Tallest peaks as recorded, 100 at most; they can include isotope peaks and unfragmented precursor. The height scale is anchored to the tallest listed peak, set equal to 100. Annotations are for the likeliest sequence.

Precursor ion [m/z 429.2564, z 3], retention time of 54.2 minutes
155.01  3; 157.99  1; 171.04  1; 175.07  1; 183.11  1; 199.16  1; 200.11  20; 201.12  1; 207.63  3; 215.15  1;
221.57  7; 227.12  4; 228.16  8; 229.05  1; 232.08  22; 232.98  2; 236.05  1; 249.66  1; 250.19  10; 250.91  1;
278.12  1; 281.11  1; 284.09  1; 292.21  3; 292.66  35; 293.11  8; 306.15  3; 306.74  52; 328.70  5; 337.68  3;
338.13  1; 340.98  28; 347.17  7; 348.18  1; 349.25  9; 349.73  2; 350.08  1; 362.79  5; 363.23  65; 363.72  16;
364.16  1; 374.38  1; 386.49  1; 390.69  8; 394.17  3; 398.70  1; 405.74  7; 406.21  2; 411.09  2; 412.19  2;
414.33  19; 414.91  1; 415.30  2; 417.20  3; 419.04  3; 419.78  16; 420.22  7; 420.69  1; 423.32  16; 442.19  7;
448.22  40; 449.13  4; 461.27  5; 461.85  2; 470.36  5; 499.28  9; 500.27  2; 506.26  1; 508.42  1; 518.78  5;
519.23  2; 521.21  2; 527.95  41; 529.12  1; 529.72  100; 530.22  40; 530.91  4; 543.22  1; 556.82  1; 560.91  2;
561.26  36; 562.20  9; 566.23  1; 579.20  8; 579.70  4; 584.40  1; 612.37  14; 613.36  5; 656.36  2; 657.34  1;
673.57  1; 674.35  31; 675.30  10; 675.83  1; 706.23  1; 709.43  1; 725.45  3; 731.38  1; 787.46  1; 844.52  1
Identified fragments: 232.08 (y2 +GR) | 347.17 (y3 +D) | 448.22 (y4 +T) | 561.26 (y5 +L) | 674.35 (y6 +L) | 337.68 (y6^2) | 394.17 (y7^2 +I) | 442.19 (b1 +(tmtpro)-H) | 221.57 (b1^2) | 499.28 (b2 +G) | 250.19 (b2^2) | 612.37 (b3 +I) | 306.74 (b3^2) | 725.45 (b4 +L) | 363.23 (b4^2) | 419.78 (b5^2 +L) | 470.36 (b6^2 +T) | 527.95 (b7^2 +D) | 656.36 (y6-H2O) | 328.70 (y6-H2O^2) | 461.27 (b6-H2O^2) | 518.78 (b7-H2O^2) | 414.33 (a1 or y8-NH3^2) | 449.13 (y4 iso1) | 500.27 (b2 iso1) | 562.20 (y5 iso1) | 613.36 (b3 iso1) | 657.34 (y6-H2O iso1) | 675.30 (y6 iso1)
Sequence: (tmtpro)-HGILLTDGR (99%)
Mods: a TMTpro tag on the N-terminus | Chemical formula: C50[13C]7H97N15[15N]2O16 | Mass error: -0.1 ppm | Share of listed intensity explained: 52% | Backbone bonds with an ion: 7 of 8 | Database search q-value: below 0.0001 | Precursor neutral mass: 1284.747 Da

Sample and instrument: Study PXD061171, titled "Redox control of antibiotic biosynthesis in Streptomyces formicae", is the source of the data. organism=Streptomyces formicae. The sample: material: whole-cell biomass; medium: SFM agar; time: 5 days growth. Digestion of the proteins employed trypsin. Instrument and fragmentation method: Orbitrap Eclipse, CID. Fragments were measured at unit resolution, so match them within 0.5 m/z.